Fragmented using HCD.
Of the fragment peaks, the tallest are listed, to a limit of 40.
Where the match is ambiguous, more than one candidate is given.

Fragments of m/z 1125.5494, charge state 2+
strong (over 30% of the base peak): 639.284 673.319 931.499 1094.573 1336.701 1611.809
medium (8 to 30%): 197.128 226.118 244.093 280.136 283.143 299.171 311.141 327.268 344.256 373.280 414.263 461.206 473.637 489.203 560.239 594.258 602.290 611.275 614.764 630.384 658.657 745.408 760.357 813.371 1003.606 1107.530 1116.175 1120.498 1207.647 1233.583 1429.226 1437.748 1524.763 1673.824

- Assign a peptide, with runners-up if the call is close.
  YFDNVSSTELYSVDQELLK - high

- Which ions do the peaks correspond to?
  y14 at 1611.81, y8 at 931.50, y9 at 1094.57, b5 at 639.28, y11 at 1336.70, y6 at 745.41, y10 at 1207.65, y13 at 1524.76, y12 at 1437.75, y5 at 630.38, a2 at 283.14, b2 at 311.14, y3 at 373.28, internal DQ at 244.09

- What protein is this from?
  La-related protein 1 (LARP1, Q6PKG0), residues 386 to 404.

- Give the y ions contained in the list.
  y3, y5, y6, y8, y9, y10, y11, y12, y13 and y14.